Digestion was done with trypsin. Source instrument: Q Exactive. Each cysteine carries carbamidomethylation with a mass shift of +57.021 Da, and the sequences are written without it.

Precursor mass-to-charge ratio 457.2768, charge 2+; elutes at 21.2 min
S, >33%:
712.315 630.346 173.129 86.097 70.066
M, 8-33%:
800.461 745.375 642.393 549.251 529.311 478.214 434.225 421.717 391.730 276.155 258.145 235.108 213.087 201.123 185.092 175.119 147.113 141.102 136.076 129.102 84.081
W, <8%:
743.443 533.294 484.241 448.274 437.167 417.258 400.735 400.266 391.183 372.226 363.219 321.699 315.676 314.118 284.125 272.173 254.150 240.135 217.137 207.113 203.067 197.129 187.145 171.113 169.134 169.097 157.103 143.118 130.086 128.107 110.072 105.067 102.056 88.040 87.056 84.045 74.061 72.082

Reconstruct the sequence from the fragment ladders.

Converting the precursor at m/z 457.2768 (2+) to neutral mass gives 912.539 Da.

y ions: C-terminus first, starting mass water plus a proton (19.018):
y1 175.119: +156.101 = R
y2 272.173: +97.054 = P
y3 400.266: +128.093 = K
y4 529.311: +129.045 = E
y6 743.443: +214.132 = perhaps L/I + T (order unknown)
y7 800.461: +57.018 = G
From the last y ion to the intact peptide (MH+): 113.09 = L/I

With a proton (1.007) as the starting point, the b ladder from the N-terminus reads:
b2 171.113: +170.106 = perhaps A + V, or G + L/I (order unknown)
b ion 642.393: +471.280 = a gap, left open
From the last b ion up to MH+ less water: 253.14 = perhaps P + R (order unknown)

Sequence with mass gaps: LG[214.132]EKPR. Any L could be I.

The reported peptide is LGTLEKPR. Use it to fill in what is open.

TL accounts for the 214.132 gap (calc. 214.132).
Its calculated mass is 912.539 Da, and the precursor gives 912.539.

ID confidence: 99%
Annotation: y1 at 175.119, y2 at 272.173, y3 at 400.266, y4 at 529.311, y6 at 743.443, y6++ at 372.226, y7 at 800.461, y7++ at 400.735, b2 at 171.113, b6 at 642.393, b6++ at 321.699, y6-H2O++ at 363.219, y7-H2O++ at 391.730, b3-H2O at 254.150, a2 at 143.118, prec-H2O++ at 448.274, P immonium at 70.066, T immonium at 74.061, E-H2O immonium at 84.045, K-NH3 immonium at 84.081, L/I immonium at 86.097, E immonium at 102.056
Apparently also in the isolation window: APDPVSAEK [z=2] - y1 at 147.113, b2 at 169.097, y2 at 276.155, b3 at 284.125, y4 at 434.225, y5 at 533.294, y6 at 630.346, y7 at 745.375